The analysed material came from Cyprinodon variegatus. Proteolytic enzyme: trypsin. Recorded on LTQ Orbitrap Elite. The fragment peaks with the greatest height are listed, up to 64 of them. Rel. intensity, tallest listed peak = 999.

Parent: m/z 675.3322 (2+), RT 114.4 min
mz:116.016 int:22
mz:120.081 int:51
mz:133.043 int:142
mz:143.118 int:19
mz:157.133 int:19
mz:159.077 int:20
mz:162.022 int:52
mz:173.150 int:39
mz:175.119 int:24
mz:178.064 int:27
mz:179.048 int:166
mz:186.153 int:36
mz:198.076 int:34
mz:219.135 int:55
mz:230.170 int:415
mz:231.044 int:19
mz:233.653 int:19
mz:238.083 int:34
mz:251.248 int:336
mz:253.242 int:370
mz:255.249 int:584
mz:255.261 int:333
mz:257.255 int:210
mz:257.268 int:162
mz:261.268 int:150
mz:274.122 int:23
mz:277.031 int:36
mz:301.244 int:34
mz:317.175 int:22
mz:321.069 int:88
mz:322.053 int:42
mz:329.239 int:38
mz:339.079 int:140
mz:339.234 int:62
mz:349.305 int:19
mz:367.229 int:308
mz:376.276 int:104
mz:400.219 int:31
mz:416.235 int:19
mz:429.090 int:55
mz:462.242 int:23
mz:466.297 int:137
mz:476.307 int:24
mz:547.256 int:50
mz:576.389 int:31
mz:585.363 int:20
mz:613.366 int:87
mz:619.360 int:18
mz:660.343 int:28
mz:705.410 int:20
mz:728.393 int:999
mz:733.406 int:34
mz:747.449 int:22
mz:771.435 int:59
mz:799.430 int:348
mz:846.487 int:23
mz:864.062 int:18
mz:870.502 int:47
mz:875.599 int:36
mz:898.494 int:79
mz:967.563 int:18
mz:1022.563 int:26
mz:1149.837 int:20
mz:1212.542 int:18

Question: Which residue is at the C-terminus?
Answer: It is cysteine (C).

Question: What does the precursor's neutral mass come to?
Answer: Taking the proton mass 1.00728 off the m/z and then multiplying by 2 gives 1348.650 Da.

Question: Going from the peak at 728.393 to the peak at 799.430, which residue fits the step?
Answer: The interval measures 71.037 and matches alanine (A), residue mass 71.037.

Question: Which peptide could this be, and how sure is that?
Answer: {"[+229.1629]-HVFDAVIC[+57.0215]C[+57.0215]": "near certain, 99%"}

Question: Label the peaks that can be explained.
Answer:
179.048,y(1)
339.079,y(2)
367.229,b(1)
466.297,b(2)
613.366,b(3)
728.393,b(4)
799.430,b(5)
400.219,b(5)(2+)
898.494,b(6)
321.069,y(2)-H2O
339.234,a(1)
771.435,a(5)
870.502,a(6)
120.081,imm(F)
133.043,imm(C(cam))
230.170,tag ion

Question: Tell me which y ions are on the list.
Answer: y1 and y2.

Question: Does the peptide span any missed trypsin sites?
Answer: Zero missed sites.